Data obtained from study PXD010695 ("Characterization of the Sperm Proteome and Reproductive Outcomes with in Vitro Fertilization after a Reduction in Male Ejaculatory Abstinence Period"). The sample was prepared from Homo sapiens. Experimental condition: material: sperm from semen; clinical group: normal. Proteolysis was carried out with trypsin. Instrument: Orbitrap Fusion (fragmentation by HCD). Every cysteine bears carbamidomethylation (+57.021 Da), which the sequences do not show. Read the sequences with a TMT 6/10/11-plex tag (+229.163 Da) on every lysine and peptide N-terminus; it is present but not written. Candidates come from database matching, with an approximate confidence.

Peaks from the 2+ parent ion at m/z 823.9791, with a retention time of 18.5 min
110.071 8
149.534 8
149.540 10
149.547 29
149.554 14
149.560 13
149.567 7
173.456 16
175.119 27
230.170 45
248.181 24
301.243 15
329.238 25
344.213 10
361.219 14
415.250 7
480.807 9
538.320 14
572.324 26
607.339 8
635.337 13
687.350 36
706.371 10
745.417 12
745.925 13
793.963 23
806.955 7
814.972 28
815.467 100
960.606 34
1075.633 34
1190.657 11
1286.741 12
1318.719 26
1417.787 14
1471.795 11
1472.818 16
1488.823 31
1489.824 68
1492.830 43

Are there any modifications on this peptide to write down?
Nope.

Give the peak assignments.
175.119 = y1, 361.219 = y3, 960.606 = y6, 480.807 = y6++, 1075.633 = y7, 538.320 = y7++, 1190.657 = y8, 1318.719 = y9, 329.238 = b1, 572.324 = b3, 687.350 = b4, 1286.741 = b7, 301.243 = a1, 814.972 = p-H2O++, 815.467 = p-NH3++, 230.170 = tag ion

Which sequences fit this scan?
1. VQDDIKESVR (confidence 0.99)

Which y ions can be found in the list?
y1, y3, y6, y7, y8 and y9.

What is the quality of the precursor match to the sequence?
The computed m/z is 823.9775; the error is therefore +1.9 ppm.